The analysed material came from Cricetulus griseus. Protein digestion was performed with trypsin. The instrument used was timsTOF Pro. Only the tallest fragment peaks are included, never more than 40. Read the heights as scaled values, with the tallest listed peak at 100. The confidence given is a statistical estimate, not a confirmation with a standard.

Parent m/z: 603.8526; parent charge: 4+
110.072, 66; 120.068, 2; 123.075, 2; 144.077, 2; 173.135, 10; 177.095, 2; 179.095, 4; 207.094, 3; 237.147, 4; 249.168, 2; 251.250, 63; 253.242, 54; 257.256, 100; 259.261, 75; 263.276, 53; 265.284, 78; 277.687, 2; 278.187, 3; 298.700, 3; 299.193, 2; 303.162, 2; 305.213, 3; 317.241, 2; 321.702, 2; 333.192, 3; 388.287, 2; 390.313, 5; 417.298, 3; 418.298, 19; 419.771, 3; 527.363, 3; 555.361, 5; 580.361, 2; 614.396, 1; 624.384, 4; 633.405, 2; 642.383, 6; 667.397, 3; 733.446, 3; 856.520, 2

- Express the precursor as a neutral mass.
  Using (m/z − 1.00728) × 4, the mass is 2411.381 Da.

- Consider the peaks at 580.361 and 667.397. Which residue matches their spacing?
  The two peaks differ by 87.036; this matches serine (S), residue mass 87.032.

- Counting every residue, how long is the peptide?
  13 residues long.

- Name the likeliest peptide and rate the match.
  (+304.21)-LHSLTQAK(+304.21)EESEK(+304.21) - 0.99

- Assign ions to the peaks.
  110.072 immonium H, 418.298 b(1), 642.383 b(3), 555.361 b(2), 624.384 b(3)-H2O, 527.363 a(2), 278.187 b(2) 2+, 667.397 y(3), 305.213 whole tag, 321.702 b(3) 2+, 580.361 y(2), 856.520 b(5), 614.396 a(3)

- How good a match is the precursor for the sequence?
  The mass error is -1.2 ppm, as the calculated m/z is 603.8533.

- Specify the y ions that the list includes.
  y2 and y3.